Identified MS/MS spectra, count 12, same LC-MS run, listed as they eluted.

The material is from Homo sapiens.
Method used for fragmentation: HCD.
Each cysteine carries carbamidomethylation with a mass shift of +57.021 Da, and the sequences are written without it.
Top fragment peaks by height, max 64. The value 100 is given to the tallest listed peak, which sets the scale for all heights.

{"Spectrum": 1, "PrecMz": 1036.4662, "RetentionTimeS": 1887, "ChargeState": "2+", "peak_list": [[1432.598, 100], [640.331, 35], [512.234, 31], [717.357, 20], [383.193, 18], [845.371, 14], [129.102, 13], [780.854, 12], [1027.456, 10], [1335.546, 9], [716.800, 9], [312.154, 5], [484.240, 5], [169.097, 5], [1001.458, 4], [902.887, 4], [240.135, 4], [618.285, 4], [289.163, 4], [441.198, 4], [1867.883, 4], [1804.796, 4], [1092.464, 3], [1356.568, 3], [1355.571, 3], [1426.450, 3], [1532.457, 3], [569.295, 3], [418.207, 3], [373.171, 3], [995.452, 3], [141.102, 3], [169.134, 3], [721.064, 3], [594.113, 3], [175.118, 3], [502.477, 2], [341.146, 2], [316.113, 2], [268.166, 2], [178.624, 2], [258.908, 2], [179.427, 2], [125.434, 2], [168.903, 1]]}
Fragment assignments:
| m/z | ion |
|---|---|
| 175.118 | y(1) +R |
| 289.163 | y(2) +N |
| 418.207 | y(3) +E |
| 618.285 | y(5) +AE |
| 717.357 | y(6) +V |
| 1092.464 | y(9) +EMD |
| 1335.546 | y(12) +GGE |
| 1432.598 | y(13) +P |
| 716.800 | y(13)^2+ |
| 780.854 | y(14)^2+ +K |
| 845.371 | y(15)^2+ +E |
| 1804.796 | y(16) +D |
| 902.887 | y(16)^2+ |
| 169.097 | b(2) +AP |
| 268.166 | b(3) +V |
| 383.193 | b(4) +D |
| 512.234 | b(5) +E |
| 640.331 | b(6) +K |
| 1355.571 | b(13) |
| 141.102 | a(2) |
| 484.240 | a(5) |
| 1027.456 | parent-H2O^2+ |
| 312.154 | int. PVD |
| 316.113 | int. GEE |
| 341.146 | int. PGGE |
| 373.171 | int. DEK |
| 441.198 | int. PVDE |
| 569.295 | int. PVDEK |
| 1356.568 | b(13) isotope |
Match: APVDEKPGGEEMDVAEENR (confident)
Backbone bonds with an ion: 12 of 18 | Precursor neutral mass: 2070.918 Da

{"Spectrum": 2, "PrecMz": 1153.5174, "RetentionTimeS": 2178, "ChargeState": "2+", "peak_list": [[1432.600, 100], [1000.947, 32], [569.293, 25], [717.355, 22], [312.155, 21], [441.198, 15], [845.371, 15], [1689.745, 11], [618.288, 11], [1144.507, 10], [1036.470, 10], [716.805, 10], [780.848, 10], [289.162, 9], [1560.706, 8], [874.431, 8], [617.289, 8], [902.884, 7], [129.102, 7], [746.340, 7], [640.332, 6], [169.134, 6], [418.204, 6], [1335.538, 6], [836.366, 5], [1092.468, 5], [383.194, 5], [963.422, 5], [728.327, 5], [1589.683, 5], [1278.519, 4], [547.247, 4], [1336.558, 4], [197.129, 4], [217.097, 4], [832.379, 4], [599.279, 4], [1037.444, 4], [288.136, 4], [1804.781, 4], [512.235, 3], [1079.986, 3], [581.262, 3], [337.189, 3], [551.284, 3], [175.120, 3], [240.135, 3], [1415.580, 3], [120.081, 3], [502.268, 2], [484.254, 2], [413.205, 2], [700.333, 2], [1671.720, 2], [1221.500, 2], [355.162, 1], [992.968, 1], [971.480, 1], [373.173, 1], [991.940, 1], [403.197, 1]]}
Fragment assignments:
| m/z | ion |
|---|---|
| 175.120 | y(1) +R |
| 289.162 | y(2) +N |
| 418.204 | y(3) +E |
| 547.247 | y(4) +E |
| 618.288 | y(5) +A |
| 717.355 | y(6) +V |
| 832.379 | y(7) +D |
| 963.422 | y(8) +M |
| 1092.468 | y(9) +E |
| 1221.500 | y(10) +E |
| 1278.519 | y(11) +G |
| 1335.538 | y(12) +G |
| 1432.600 | y(13) +P |
| 716.805 | y(13)^2+ |
| 1560.706 | y(14) +K |
| 780.848 | y(14)^2+ |
| 1689.745 | y(15) +E |
| 845.371 | y(15)^2+ |
| 1804.781 | y(16) +D |
| 902.884 | y(16)^2+ |
| 1000.947 | y(18)^2+ +PV |
| 1036.470 | y(19)^2+ +A |
| 1079.986 | y(20)^2+ +S |
| 403.197 | b(4) |
| 502.268 | b(5) +V |
| 617.289 | b(6) +D |
| 746.340 | b(7) +E |
| 874.431 | b(8) +K |
| 971.480 | b(9) +P |
| 1589.683 | b(15) |
| 700.333 | y(6)-NH3 |
| 1415.580 | y(13)-NH3 |
| 991.940 | y(18)-H2O^2+ |
| 217.097 | b(2)-H2O |
| 288.136 | b(3)-H2O |
| 484.254 | b(5)-H2O |
| 599.279 | b(6)-H2O |
| 728.327 | b(7)-H2O |
| 1671.720 | b(16)-NH3 |
| 836.366 | b(16)-NH3^2+ |
| 1144.507 | parent-H2O^2+ |
| 169.134 | int. PV-CO |
| 197.129 | int. PV |
| 312.155 | int. PVD |
| 355.162 | int. DEK-H2O |
| 373.173 | int. DEK |
| 383.194 | int. APVD |
| 441.198 | int. PVDE |
| 569.293 | int. PVDEK |
| 120.081 | immonium F |
Match: FSAPVDEKPGGEEMDVAEENR (confident)
Backbone bonds with an ion: 20 of 20 | Precursor neutral mass: 2305.020 Da

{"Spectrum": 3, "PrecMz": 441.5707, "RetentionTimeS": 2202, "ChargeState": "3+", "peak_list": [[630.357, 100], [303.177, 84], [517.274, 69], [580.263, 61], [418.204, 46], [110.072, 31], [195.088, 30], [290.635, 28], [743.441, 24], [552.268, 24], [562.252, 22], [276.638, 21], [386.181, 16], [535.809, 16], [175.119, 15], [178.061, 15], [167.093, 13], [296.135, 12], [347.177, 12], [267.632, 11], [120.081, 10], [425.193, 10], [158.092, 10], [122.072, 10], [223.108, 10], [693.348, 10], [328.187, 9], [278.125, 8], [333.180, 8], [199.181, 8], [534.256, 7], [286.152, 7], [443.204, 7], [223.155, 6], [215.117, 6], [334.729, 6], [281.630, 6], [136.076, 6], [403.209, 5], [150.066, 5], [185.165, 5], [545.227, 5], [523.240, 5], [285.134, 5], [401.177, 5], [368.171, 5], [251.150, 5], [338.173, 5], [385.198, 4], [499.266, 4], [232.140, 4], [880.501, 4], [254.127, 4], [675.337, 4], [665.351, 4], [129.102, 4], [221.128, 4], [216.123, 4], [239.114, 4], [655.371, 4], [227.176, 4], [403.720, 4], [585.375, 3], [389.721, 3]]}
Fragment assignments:
| m/z | ion |
|---|---|
| 175.119 | y(1) +R |
| 232.140 | y(2) +G |
| 303.177 | y(3) +A |
| 418.204 | y(4) +D |
| 517.274 | y(5) +V |
| 630.357 | y(6) +L |
| 743.441 | y(7) +I |
| 880.501 | y(8) +H |
| 195.088 | b(2) +GH |
| 296.135 | b(3) +T |
| 443.204 | b(4) +F |
| 580.263 | b(5) +H |
| 290.635 | b(5)^2+ |
| 693.348 | b(6) +I |
| 347.177 | b(6)^2+ |
| 403.720 | b(7)^2+ +L |
| 158.092 | y(1)-NH3 |
| 215.117 | y(2)-NH3 |
| 286.152 | y(3)-NH3 |
| 401.177 | y(4)-NH3 |
| 499.266 | y(5)-H2O |
| 278.125 | b(3)-H2O |
| 425.193 | b(4)-H2O |
| 562.252 | b(5)-H2O |
| 281.630 | b(5)-H2O^2+ |
| 675.337 | b(6)-H2O |
| 338.173 | b(6)-H2O^2+ |
| 167.093 | a(2) |
| 552.268 | a(5) |
| 665.351 | a(6) |
| 199.181 | int. IL-CO |
| 223.155 | int. HI-CO |
| 227.176 | int. IL |
| 239.114 | int. HT |
| 251.150 | int. HI |
| 285.134 | int. FH |
| 328.187 | int. LVD |
| 368.171 | int. HTF-H2O |
| 386.181 | int. HTF |
| 523.240 | int. HTFH |
| 110.072 | immonium H |
| 120.081 | immonium F |
Match: GHTFHILVDAGR (confident)
Backbone bonds with an ion: 10 of 11 | Precursor neutral mass: 1321.690 Da

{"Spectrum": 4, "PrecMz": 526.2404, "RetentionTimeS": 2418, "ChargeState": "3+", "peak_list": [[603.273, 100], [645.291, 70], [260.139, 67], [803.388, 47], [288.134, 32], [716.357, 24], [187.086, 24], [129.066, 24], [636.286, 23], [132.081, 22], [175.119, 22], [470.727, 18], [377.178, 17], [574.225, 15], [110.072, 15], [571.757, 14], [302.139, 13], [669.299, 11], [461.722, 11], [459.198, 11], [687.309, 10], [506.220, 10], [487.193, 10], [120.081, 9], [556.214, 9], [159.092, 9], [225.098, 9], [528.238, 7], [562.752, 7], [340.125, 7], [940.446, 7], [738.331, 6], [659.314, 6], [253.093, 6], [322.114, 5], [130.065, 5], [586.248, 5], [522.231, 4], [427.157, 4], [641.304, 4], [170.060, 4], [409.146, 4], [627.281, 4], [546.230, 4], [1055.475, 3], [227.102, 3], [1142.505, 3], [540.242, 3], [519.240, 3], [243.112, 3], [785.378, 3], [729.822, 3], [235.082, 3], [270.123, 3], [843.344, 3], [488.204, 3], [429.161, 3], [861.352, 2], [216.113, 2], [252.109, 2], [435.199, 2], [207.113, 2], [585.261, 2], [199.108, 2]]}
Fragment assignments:
| m/z | ion |
|---|---|
| 175.119 | y(1) +R |
| 377.178 | y(3) +SD |
| 506.220 | y(4) +E |
| 603.273 | y(5) +P |
| 302.139 | y(5)^2+ |
| 716.357 | y(6) +L |
| 803.388 | y(7) +S |
| 940.446 | y(8) +H |
| 470.727 | y(8)^2+ |
| 1055.475 | y(9) +D |
| 528.238 | y(9)^2+ |
| 1142.505 | y(10) +S |
| 571.757 | y(10)^2+ |
| 645.291 | y(11)^2+ +F |
| 738.331 | y(12)^2+ +W |
| 288.134 | b(2) +TW |
| 435.199 | b(3) +F |
| 522.231 | b(4) +S |
| 861.352 | b(7) +DHS |
| 488.204 | y(4)-H2O |
| 585.261 | y(5)-H2O |
| 586.248 | y(5)-NH3 |
| 785.378 | y(7)-H2O |
| 461.722 | y(8)-H2O^2+ |
| 519.240 | y(9)-H2O^2+ |
| 562.752 | y(10)-H2O^2+ |
| 636.286 | y(11)-H2O^2+ |
| 729.822 | y(12)-NH3^2+ |
| 270.123 | b(2)-H2O |
| 843.344 | b(7)-H2O |
| 260.139 | a(2) |
| 199.108 | int. PE-CO |
| 225.098 | int. HS |
| 227.102 | int. PE |
| 253.093 | int. DH |
| 322.114 | int. SDH-H2O |
| 340.125 | int. SDH |
| 427.157 | int. SDHS |
| 429.161 | int. PESD |
| 487.193 | int. FSDH |
| 110.072 | immonium H |
| 120.081 | immonium F |
| 159.092 | immonium W |
Match: TWFSDHSLPESDR (confident)
Backbone bonds with an ion: 11 of 12 | Precursor neutral mass: 1575.699 Da

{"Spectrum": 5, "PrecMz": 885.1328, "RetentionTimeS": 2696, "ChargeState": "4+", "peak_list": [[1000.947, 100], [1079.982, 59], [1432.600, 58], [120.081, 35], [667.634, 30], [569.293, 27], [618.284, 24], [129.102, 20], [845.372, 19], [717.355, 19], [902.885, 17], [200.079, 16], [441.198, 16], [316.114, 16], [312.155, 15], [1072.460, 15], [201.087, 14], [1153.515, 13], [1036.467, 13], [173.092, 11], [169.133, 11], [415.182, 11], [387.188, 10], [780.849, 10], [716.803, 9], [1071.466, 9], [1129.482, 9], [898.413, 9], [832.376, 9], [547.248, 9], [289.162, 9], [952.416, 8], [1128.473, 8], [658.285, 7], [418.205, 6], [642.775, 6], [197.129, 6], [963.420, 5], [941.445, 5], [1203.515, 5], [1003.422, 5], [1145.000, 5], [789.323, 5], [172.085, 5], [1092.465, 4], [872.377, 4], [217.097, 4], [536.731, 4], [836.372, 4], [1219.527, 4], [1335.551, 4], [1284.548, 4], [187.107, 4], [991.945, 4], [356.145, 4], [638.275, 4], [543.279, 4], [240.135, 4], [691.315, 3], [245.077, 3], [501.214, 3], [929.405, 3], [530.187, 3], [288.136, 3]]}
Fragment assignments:
| m/z | ion |
|---|---|
| 289.162 | y(2) +NR |
| 418.205 | y(3) +E |
| 547.248 | y(4) +E |
| 618.284 | y(5) +A |
| 717.355 | y(6) +V |
| 832.376 | y(7) +D |
| 963.420 | y(8) +M |
| 1092.465 | y(9) +E |
| 1335.551 | y(12) +GGE |
| 1432.600 | y(13) +P |
| 716.803 | y(13)^2+ |
| 780.849 | y(14)^2+ +K |
| 845.372 | y(15)^2+ +E |
| 902.885 | y(16)^2+ +D |
| 952.416 | y(17)^2+ +V |
| 1000.947 | y(18)^2+ +P |
| 667.634 | y(18)^3+ |
| 1036.467 | y(19)^2+ +A |
| 691.315 | y(19)^3+ |
| 1079.982 | y(20)^2+ +S |
| 1153.515 | y(21)^2+ +F |
| 836.372 | y(15)-H2O^2+ |
| 991.945 | y(18)-H2O^2+ |
| 1071.466 | y(20)-NH3^2+ |
| 1145.000 | y(21)-NH3^2+ |
| 169.133 | int. PV-CO |
| 173.092 | int. AE-CO |
| 197.129 | int. PV |
| 201.087 | int. AE |
| 245.077 | int. DE |
| 312.155 | int. PVD |
| 316.114 | int. GEE |
| 356.145 | int. PEE |
| 415.182 | int. DVAE |
| 441.198 | int. PVDE |
| 569.293 | int. PVDEK |
| 120.081 | immonium F |
Match: [Carbamyl]-EDVKPEECAMFSAPVDEKPGGEEMDVAEENR (probable)
Backbone bonds with an ion: 18 of 30 | Precursor neutral mass: 3536.502 Da

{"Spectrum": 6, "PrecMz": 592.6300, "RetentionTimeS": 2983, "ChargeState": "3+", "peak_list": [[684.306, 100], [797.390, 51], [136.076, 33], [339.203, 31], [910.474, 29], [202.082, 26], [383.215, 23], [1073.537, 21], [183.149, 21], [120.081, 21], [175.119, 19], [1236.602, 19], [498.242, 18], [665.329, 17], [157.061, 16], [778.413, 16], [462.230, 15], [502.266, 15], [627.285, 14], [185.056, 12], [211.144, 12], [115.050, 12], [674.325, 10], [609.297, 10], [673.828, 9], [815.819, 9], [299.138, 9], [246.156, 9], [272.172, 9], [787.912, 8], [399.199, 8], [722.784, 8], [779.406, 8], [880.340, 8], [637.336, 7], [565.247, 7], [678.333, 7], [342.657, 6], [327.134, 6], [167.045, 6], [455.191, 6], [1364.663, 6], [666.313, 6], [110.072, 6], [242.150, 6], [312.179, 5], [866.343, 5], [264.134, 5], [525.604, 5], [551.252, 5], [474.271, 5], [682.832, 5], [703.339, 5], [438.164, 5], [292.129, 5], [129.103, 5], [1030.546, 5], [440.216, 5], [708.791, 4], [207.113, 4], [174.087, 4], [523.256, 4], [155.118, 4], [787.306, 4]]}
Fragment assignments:
| m/z | ion |
|---|---|
| 175.119 | y(1) +R |
| 312.179 | y(2) +H |
| 383.215 | y(3) +A |
| 498.242 | y(4) +D |
| 627.285 | y(5) +E |
| 684.306 | y(6) +G |
| 342.657 | y(6)^2+ |
| 797.390 | y(7) +L |
| 399.199 | y(7)^2+ |
| 910.474 | y(8) +L |
| 1073.537 | y(9) +Y |
| 1236.602 | y(10) +Y |
| 1364.663 | y(11) +Q |
| 682.832 | y(11)^2+ |
| 525.604 | y(13)^3+ +PL |
| 202.082 | b(2) +SN |
| 299.138 | b(3) +P |
| 703.339 | b(6) +LQY |
| 673.828 | y(11)-H2O^2+ |
| 674.325 | y(11)-NH3^2+ |
| 185.056 | b(2)-NH3 |
| 523.256 | b(5)-NH3 |
| 174.087 | a(2) |
| 183.149 | int. PL-CO |
| 211.144 | int. PL |
| 242.150 | int. LQ |
| 264.134 | int. QY-CO |
| 292.129 | int. QY |
| 327.134 | int. YY |
| 339.203 | int. PLQ |
| 440.216 | int. YYL |
| 455.191 | int. QYY |
| 502.266 | int. PLQY |
| 665.329 | int. PLQYY |
| 778.413 | int. PLQYYL |
| 110.072 | immonium H |
| 136.076 | immonium Y |
Match: SNPLQYYLLGEDAHR (confident)
Backbone bonds with an ion: 13 of 14 | Precursor neutral mass: 1774.868 Da

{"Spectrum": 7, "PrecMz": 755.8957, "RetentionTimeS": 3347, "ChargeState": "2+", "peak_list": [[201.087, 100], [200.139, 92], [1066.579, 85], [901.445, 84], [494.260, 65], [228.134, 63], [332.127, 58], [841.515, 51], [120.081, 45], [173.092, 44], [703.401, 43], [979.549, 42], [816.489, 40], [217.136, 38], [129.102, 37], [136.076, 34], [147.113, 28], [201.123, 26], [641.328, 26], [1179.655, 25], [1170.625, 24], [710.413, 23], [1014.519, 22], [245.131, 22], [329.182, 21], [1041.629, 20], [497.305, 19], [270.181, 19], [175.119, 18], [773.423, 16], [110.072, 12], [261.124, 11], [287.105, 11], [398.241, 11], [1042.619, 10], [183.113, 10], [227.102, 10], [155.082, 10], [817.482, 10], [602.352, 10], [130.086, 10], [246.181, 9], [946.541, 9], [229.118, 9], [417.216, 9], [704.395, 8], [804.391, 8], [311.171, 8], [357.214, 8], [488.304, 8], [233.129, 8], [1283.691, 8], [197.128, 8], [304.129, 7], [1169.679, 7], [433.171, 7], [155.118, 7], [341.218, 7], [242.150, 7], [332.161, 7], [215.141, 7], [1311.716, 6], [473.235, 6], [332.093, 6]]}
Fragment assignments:
| m/z | ion |
|---|---|
| 147.113 | y(1) +K |
| 246.181 | y(2) +V |
| 488.304 | y(4) +LE |
| 602.352 | y(5) +N |
| 703.401 | y(6) +T |
| 816.489 | y(7) +L |
| 979.549 | y(8) +Y |
| 1066.579 | y(9) +S |
| 1179.655 | y(10) +L |
| 201.087 | b(2) +AE |
| 332.127 | b(3) +M |
| 129.102 | y(1)-H2O |
| 130.086 | y(1)-NH3 |
| 357.214 | y(3)-H2O |
| 173.092 | a(2) |
| 304.129 | a(3) |
| 311.171 | int. LTN-H2O |
| 329.182 | int. LTN |
| 332.161 | int. MLS |
| 136.076 | immonium Y |
Match: AEMLSYLTNLEVK (confident)
Backbone bonds with an ion: 10 of 12 | Precursor neutral mass: 1509.777 Da

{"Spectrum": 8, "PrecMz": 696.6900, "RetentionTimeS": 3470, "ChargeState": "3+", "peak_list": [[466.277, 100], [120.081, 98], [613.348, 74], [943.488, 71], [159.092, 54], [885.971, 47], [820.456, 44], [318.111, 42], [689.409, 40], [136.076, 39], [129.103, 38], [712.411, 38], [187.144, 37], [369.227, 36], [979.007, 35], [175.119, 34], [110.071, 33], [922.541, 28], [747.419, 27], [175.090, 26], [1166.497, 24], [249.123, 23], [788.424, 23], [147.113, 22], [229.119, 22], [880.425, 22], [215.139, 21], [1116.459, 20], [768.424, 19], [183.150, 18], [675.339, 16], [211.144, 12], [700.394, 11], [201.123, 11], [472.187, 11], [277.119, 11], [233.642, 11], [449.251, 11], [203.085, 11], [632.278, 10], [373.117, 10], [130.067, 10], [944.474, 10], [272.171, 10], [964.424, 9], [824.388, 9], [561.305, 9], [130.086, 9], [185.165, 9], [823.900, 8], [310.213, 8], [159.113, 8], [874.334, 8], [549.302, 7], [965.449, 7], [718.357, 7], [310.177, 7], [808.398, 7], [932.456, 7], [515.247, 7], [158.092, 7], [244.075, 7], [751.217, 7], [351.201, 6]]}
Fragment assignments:
| m/z | ion |
|---|---|
| 175.119 | y(1) +R |
| 272.171 | y(2) +P |
| 369.227 | y(3) +P |
| 466.277 | y(4) +P |
| 233.642 | y(4)^2+ |
| 613.348 | y(5) +F |
| 712.411 | y(6) +V |
| 922.541 | y(8) +PI |
| 689.409 | y(12)^2+ |
| 820.456 | y(14)^2+ +FD |
| 885.971 | y(15)^2+ +M |
| 943.488 | y(16)^2+ +D |
| 979.007 | y(17)^2+ +A |
| 203.085 | b(2) +MA |
| 318.111 | b(3) +D |
| 1166.497 | b(10) |
| 632.278 | b(11)^2+ +P |
| 158.092 | y(1)-NH3 |
| 449.251 | y(4)-NH3 |
| 175.090 | a(2) |
| 183.150 | int. PI-CO |
| 211.144 | int. PI |
| 310.213 | int. PIV |
| 120.081 | immonium F |
Match: MADMFDGRLEPIVFPPPR (probable)
Backbone bonds with an ion: 13 of 17 | Precursor neutral mass: 2087.048 Da

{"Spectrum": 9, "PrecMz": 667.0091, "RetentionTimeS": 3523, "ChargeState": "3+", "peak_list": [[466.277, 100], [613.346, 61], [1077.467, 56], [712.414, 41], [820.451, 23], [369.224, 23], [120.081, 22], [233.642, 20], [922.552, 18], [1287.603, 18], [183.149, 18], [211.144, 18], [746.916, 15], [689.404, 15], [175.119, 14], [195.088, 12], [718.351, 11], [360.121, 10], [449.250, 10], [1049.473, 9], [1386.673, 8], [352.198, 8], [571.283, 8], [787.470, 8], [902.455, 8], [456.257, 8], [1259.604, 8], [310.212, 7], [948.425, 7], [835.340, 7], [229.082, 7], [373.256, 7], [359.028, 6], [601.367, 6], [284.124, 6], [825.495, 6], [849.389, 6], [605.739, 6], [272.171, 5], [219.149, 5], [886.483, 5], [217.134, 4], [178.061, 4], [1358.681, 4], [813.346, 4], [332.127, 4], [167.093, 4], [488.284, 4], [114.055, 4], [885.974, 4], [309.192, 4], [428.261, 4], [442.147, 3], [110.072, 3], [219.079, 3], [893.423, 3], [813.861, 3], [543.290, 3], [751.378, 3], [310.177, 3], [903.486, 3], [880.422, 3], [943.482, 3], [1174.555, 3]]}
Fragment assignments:
| m/z | ion |
|---|---|
| 175.119 | y(1) +R |
| 272.171 | y(2) +P |
| 369.224 | y(3) +P |
| 466.277 | y(4) +P |
| 233.642 | y(4)^2+ |
| 613.346 | y(5) +F |
| 712.414 | y(6) +V |
| 825.495 | y(7) +I |
| 922.552 | y(8) +P |
| 689.404 | y(12)^2+ |
| 746.916 | y(13)^2+ +D |
| 820.451 | y(14)^2+ +F |
| 885.974 | y(15)^2+ +M |
| 943.482 | y(16)^2+ +D |
| 114.055 | b(1) +[Acetyl]-A |
| 229.082 | b(2) +D |
| 360.121 | b(3) +M |
| 835.340 | b(7) |
| 948.425 | b(8) +L |
| 1077.467 | b(9) +E |
| 1287.603 | b(11) +PI |
| 1386.673 | b(12) +V |
| 352.198 | y(3)-NH3 |
| 449.250 | y(4)-NH3 |
| 332.127 | a(3) |
| 1049.473 | a(9) |
| 1259.604 | a(11) |
| 1358.681 | a(12) |
| 183.149 | int. PI-CO |
| 211.144 | int. PI |
| 310.212 | int. PIV |
| 456.257 | int. GRLE |
| 120.081 | immonium F |
| 886.483 | y(15)^2+ isotope |
Match: [Acetyl]-ADMFDGRLEPIVFPPPR (confident)
Backbone bonds with an ion: 15 of 16 | Precursor neutral mass: 1998.005 Da

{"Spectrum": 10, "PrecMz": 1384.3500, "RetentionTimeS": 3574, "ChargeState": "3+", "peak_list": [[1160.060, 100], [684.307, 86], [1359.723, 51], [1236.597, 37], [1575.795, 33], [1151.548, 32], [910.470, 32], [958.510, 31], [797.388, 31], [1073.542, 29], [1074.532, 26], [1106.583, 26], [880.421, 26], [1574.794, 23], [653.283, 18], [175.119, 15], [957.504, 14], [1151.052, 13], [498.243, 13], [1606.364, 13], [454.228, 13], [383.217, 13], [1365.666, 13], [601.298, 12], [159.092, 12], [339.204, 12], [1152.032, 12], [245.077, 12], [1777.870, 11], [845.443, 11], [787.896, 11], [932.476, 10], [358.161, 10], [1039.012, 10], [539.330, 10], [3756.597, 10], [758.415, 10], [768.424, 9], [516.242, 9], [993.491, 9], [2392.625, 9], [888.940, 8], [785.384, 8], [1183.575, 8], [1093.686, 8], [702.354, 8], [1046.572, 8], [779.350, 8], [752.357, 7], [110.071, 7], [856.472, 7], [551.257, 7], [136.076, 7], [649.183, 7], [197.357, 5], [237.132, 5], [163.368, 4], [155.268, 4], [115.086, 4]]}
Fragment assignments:
| m/z | ion |
|---|---|
| 175.119 | y(1) +R |
| 383.217 | y(3) +AH |
| 498.243 | y(4) +D |
| 684.307 | y(6) +GE |
| 797.388 | y(7) +L |
| 910.470 | y(8) +L |
| 1073.542 | y(9) +Y |
| 1236.597 | y(10) +Y |
| 1574.794 | y(13) +PLQ |
| 787.896 | y(13)^2+ |
| 1160.060 | y(19)^2+ |
| 245.077 | b(2) +[Acetyl]-SD |
| 1039.012 | b(18)^2+ |
| 1151.052 | y(19)-H2O^2+ |
| 1151.548 | y(19)-NH3^2+ |
| 339.204 | int. PLQ |
| 358.161 | int. EDL |
| 110.071 | immonium H |
| 136.076 | immonium Y |
| 159.092 | immonium W |
| 1575.795 | y(13) isotope |
Match: [Acetyl]-SDHSLPESDRIAQIIKEDLWSNPLQYYLLGEDAHR (probable)
Backbone bonds with an ion: 12 of 34 | Precursor neutral mass: 4150.028 Da

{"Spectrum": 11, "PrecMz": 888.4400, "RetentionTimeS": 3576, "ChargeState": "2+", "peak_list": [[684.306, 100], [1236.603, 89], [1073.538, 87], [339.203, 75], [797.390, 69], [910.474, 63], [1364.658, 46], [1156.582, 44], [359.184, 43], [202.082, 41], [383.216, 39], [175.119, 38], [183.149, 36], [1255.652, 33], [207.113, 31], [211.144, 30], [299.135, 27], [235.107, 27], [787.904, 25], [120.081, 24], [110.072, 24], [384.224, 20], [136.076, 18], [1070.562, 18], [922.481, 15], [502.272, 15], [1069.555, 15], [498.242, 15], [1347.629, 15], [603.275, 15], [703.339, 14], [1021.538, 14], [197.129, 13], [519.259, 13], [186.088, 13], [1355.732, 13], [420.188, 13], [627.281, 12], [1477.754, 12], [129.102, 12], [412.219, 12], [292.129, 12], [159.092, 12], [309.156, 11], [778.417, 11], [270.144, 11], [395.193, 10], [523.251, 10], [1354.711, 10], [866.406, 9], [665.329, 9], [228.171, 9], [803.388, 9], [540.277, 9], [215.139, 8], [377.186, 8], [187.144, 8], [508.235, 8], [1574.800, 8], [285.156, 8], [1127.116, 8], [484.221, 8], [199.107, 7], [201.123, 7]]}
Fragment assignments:
| m/z | ion |
|---|---|
| 175.119 | y(1) +R |
| 383.216 | y(3) +AH |
| 498.242 | y(4) +D |
| 627.281 | y(5) +E |
| 684.306 | y(6) +G |
| 797.390 | y(7) +L |
| 910.474 | y(8) +L |
| 1073.538 | y(9) +Y |
| 1236.603 | y(10) +Y |
| 1364.658 | y(11) +Q |
| 1477.754 | y(12) +L |
| 1574.800 | y(13) +P |
| 787.904 | y(13)^2+ |
| 202.082 | b(2) +SN |
| 299.135 | b(3) +P |
| 412.219 | b(4) +L |
| 540.277 | b(5) +Q |
| 703.339 | b(6) +Y |
| 866.406 | b(7) +Y |
| 1347.629 | y(11)-NH3 |
| 395.193 | b(4)-NH3 |
| 523.251 | b(5)-NH3 |
| 384.224 | a(4) |
| 183.149 | int. PL-CO |
| 211.144 | int. PL |
| 339.203 | int. PLQ |
| 665.329 | int. PLQYY |
| 778.417 | int. PLQYYL |
| 110.072 | immonium H |
| 136.076 | immonium Y |
Match: SNPLQYYLLGEDAHR (confident)
Backbone bonds with an ion: 12 of 14 | Precursor neutral mass: 1774.865 Da
Probably co-isolated: SFGQVVSFSTLIM[Oxidation]WR, 2+, precursor 887.45. Ions: b(2) 235.107, b(3) 292.129, b(4) 420.188, y(3) 508.235, b(5) 519.259, y(7) 922.481, y(8) 1069.555, y(9) 1156.582, y(10) 1255.652, y(11) 1354.711

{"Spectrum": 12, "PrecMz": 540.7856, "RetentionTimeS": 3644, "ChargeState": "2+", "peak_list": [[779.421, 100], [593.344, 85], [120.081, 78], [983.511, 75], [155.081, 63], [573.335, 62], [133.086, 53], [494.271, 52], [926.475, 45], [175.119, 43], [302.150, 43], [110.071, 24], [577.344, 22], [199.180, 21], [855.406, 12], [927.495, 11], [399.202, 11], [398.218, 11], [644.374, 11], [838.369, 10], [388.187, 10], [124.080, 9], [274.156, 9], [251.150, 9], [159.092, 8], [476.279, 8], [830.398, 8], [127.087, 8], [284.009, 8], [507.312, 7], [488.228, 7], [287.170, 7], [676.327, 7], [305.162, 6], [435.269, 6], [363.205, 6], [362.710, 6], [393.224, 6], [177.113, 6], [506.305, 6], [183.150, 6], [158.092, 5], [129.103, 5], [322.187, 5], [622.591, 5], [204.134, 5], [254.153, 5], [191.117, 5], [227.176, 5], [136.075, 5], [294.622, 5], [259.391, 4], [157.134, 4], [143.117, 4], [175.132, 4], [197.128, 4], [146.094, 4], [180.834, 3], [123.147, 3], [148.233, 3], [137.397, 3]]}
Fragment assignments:
| m/z | ion |
|---|---|
| 175.119 | y(1) +R |
| 322.187 | y(2) +F |
| 393.224 | y(3) +A |
| 494.271 | y(4) +T |
| 593.344 | y(5) +V |
| 779.421 | y(6) +W |
| 926.475 | y(7) +F |
| 983.511 | y(8) +G |
| 155.081 | b(2) +PG |
| 302.150 | b(3) +F |
| 488.228 | b(4) +W |
| 158.092 | y(1)-NH3 |
| 305.162 | y(2)-NH3 |
| 127.087 | a(2) |
| 274.156 | a(3) |
| 120.081 | immonium F |
| 159.092 | immonium W |
Match: PGFWVTAFR (confident)
Backbone bonds with an ion: 8 of 8 | Precursor neutral mass: 1079.557 Da